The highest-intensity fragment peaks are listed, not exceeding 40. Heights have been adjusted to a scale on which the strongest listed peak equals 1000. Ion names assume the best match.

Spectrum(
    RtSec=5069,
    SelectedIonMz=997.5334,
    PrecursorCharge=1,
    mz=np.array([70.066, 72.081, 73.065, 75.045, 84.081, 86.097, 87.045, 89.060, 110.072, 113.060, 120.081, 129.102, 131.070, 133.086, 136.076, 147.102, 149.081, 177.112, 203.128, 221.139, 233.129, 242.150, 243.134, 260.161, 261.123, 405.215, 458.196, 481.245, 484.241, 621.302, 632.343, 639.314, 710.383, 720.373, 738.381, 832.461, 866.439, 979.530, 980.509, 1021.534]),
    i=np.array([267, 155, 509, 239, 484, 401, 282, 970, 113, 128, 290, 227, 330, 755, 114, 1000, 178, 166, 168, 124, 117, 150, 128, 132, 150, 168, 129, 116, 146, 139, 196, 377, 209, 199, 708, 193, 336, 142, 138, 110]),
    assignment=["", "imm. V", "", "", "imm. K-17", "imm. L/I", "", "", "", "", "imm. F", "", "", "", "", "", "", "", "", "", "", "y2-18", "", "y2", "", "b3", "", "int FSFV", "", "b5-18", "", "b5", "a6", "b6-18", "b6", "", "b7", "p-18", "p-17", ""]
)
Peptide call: KEFSFVQL
Estimated probability: 99%
Elemental formula: C48H72N10O13; Bond coverage: 4 of 7; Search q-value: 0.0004; From protein: Argininosuccinate lyase (ASL, P04424); Protein's organism: Homo sapiens; Residues the ladder does not order: K1-F3, S4-F5

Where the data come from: Taxonomy: Homo sapiens. The sample: strain: HMy2.C1R transfected with HLA-B*40:02; material: B lymphoblastoid cells; extract: HLA class I-bound peptides (W6/32 immunoaffinity, acid elution). The peptides under study were measured in the absence of a protease digestion step. The instrument in this experiment was Q Exactive; ions were fragmented by HCD.